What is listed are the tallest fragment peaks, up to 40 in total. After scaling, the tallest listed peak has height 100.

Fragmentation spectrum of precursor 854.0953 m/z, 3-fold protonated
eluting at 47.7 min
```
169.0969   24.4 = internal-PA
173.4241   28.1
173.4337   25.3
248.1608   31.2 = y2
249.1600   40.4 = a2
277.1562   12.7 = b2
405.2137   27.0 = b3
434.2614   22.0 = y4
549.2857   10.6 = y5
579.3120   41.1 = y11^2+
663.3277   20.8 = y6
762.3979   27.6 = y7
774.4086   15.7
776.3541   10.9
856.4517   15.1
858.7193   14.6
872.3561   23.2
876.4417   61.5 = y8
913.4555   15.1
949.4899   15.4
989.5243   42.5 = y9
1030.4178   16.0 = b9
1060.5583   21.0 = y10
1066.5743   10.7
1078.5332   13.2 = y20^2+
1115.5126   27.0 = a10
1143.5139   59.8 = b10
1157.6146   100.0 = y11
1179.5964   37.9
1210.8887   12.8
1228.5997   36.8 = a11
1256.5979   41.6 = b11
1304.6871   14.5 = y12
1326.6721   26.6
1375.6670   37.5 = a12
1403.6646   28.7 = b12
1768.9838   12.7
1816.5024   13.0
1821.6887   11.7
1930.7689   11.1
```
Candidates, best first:
- LYQMQESGALLFPAINVNDSVTK with a sodium ion in place of a proton (+21.982 Da); the site is not settled, probability 90%

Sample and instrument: Proteolytic enzyme: trypsin. Acquisition details: instrument Orbitrap Fusion, fragmentation HCD.